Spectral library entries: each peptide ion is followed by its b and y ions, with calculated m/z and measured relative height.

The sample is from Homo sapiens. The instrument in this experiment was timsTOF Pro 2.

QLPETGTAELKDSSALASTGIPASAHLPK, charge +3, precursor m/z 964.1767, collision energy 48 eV
<peaks>
> (242.150, 47) b2
> (410.737, 49) y8++
> (546.314, 46) y11++
> (820.468, 100) y8
> (821.420, 81) b16++
> (990.573, 42) y10
> (1082.584, 59) y22++
> (1091.621, 34) y11
> (1178.653, 20) y12
> (1276.664, 33) y26++
> (1325.190, 64) y27++
> (1607.875, 7) y17
</peaks>

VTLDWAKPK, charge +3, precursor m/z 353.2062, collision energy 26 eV
<peaks>
> (244.166, 83) y2
> (372.261, 100) y3
> (443.298, 39) y4
> (629.377, 94) y5
> (744.404, 85) y6
> (857.488, 26) y7
</peaks>

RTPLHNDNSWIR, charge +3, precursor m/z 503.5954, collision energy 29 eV
<peaks>
> (468.293, 65) b4
> (518.252, 100) b9++
> (521.247, 75) y8++
> (561.314, 52) y4
> (577.789, 93) y9++
> (790.384, 87) y6
> (904.427, 43) y7
> (1154.570, 56) y9
</peaks>

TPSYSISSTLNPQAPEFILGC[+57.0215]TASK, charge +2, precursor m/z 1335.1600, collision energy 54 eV
<peaks>
> (736.366, 100) y7
> (1037.515, 39) b10
> (1151.558, 64) b11
> (1222.614, 55) y11
> (1293.651, 34) y12
> (1518.762, 18) y14
</peaks>

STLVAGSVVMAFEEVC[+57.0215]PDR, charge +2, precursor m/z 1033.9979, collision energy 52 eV
<peaks>
> (302.171, 48) b3
> (387.199, 51) y3
> (401.239, 94) b4
> (472.277, 100) b5
> (529.298, 37) b6
> (547.229, 31) y4
> (616.330, 57) b7
> (646.298, 31) y5
> (715.398, 42) b8
> (775.340, 34) y6
> (814.467, 60) b9
> (904.383, 53) y7
> (1016.544, 56) b11
> (1051.451, 59) y8
> (1122.488, 44) y9
> (1163.613, 34) b12
> (1253.529, 30) y10
> (1292.656, 6) b13
> (1352.597, 47) y11
> (1421.698, 28) b14
> (1538.698, 27) y13
> (1666.756, 15) y15
</peaks>

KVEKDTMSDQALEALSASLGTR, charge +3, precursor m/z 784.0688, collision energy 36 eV
<peaks>
> (276.167, 9) y2
> (333.188, 51) y3
> (346.190, 47) y7++
> (446.272, 34) y4
> (485.308, 44) b4
> (502.772, 40) y10++
> (517.745, 46) b9++
> (533.304, 77) y5
> (559.314, 37) y11++
> (581.774, 42) b10++
> (594.833, 34) y12++
> (600.335, 31) b5
> (604.341, 52) y6
> (617.293, 96) b11++
> (658.862, 29) y13++
> (673.835, 100) b12++
> (691.373, 88) y7
> (701.383, 29) b6
> (738.356, 81) b13++
> (773.875, 97) b14++
> (804.457, 91) y8
> (830.417, 76) b15++
> (832.423, 24) b7
> (873.933, 50) b16++
> (875.495, 50) y9
> (909.451, 41) b17++
> (919.455, 37) b8
> (952.967, 46) b18++
> (1004.537, 86) y10
> (1034.482, 20) b9
> (1038.020, 34) b20++
> (1111.552, 58) y21++
> (1117.621, 29) y11
> (1162.541, 31) b10
> (1188.658, 38) y12
> (1233.578, 25) b11
> (1346.662, 20) b12
> (1475.705, 21) b13
> (1546.742, 20) b14
</peaks>

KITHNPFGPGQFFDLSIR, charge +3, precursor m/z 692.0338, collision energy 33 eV
<peaks>
> (297.672, 19) b5++
> (346.198, 44) b6++
> (375.235, 15) y3
> (419.732, 70) b7++
> (448.243, 22) b8++
> (480.293, 10) b4
> (488.319, 13) y4
> (496.769, 76) b9++
> (513.274, 30) y8++
> (525.280, 46) b10++
> (589.309, 53) b11++
> (590.311, 24) y10++
> (594.336, 32) b5
> (603.346, 38) y5
> (618.822, 38) y11++
> (662.844, 39) b12++
> (691.389, 18) b6
> (692.356, 100) y12++
> (736.378, 24) b13++
> (740.883, 27) y13++
> (750.414, 62) y6
> (793.891, 17) b14++
> (797.904, 23) y14++
> (838.457, 12) b7
> (850.433, 19) b15++
> (866.434, 20) y15++
> (893.949, 18) b16++
> (895.478, 31) b8
> (897.483, 81) y7
> (916.958, 15) y16++
> (1025.542, 21) y8
> (1049.553, 19) b10
> (1082.563, 8) y9
> (1177.611, 24) b11
> (1179.616, 8) y10
> (1236.637, 36) y11
> (1471.748, 2) b13
> (1480.758, 2) y13
</peaks>

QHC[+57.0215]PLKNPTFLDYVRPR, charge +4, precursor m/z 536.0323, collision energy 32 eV
<peaks>
> (272.172, 58) y2
> (345.706, 81) y5++
> (403.219, 36) y6++
> (426.155, 72) b3
> (459.761, 41) y7++
> (523.208, 29) b4
> (527.341, 49) y4
> (533.296, 100) y8++
> (583.819, 44) y9++
> (632.346, 97) y10++
> (636.292, 36) b5
> (689.367, 46) y11++
> (690.405, 42) y5
> (753.415, 27) y12++
> (764.387, 32) b6
> (805.432, 9) y6
> (858.483, 14) y14++
> (878.430, 29) b7
> (918.516, 26) y7
> (1065.584, 34) y8
> (1166.632, 29) y9
</peaks>

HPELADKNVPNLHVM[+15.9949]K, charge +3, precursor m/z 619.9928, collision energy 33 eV
<peaks>
> (393.217, 22) y3
> (427.731, 86) y7++
> (453.227, 65) b8++
> (477.246, 71) b4
> (502.762, 65) b9++
> (530.276, 53) y4
> (643.360, 82) y5
> (655.848, 72) y11++
> (663.310, 100) b6
> (664.852, 61) b12++
> (733.381, 87) b13++
> (757.403, 49) y6
> (791.405, 50) b7
> (812.430, 41) y14++
> (854.455, 49) y7
> (856.433, 67) b15++
> (860.956, 8) y15++
> (905.448, 48) b8
> (953.524, 67) y8
> (1004.516, 44) b9
> (1067.567, 46) y9
</peaks>

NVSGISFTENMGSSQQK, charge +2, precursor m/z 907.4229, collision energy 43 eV
<peaks>
> (214.119, 100) b2
> (301.151, 63) b3
> (471.256, 69) b5
> (558.288, 56) b6
> (577.294, 39) y5
> (634.315, 50) y6
> (765.356, 47) y7
> (806.404, 74) b8
> (879.399, 70) y8
> (1049.490, 33) b10
> (1109.489, 40) y10
> (1180.530, 31) b11
> (1256.558, 8) y11
> (1343.590, 65) y12
> (1456.674, 66) y13
> (1513.695, 59) y14
> (1539.674, 7) b15
</peaks>

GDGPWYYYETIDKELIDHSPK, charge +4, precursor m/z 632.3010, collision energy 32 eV
<peaks>
> (327.130, 100) b4
> (468.257, 70) y4
> (533.798, 8) y9++
> (583.283, 33) y5
> (591.312, 74) y10++
> (676.273, 79) b6
> (696.367, 50) y6
> (698.378, 81) y12++
> (809.452, 57) y7
> (844.430, 83) y14++
> (925.962, 72) y15++
> (938.494, 65) y8
> (1007.494, 39) y16++
> (1066.589, 52) y9
</peaks>

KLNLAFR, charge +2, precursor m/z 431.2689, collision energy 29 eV
<peaks>
> (322.187, 22) y2
> (393.224, 34) y3
> (469.313, 18) b4
> (506.309, 33) y4
> (540.350, 14) b5
> (620.352, 75) y5
> (733.436, 100) y6
</peaks>

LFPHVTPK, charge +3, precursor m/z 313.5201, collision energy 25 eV
<peaks>
> (244.166, 57) y2
> (339.700, 71) y6++
> (345.213, 100) y3
> (413.235, 41) y7++
> (444.282, 37) y4
> (581.341, 57) y5
> (678.393, 40) y6
</peaks>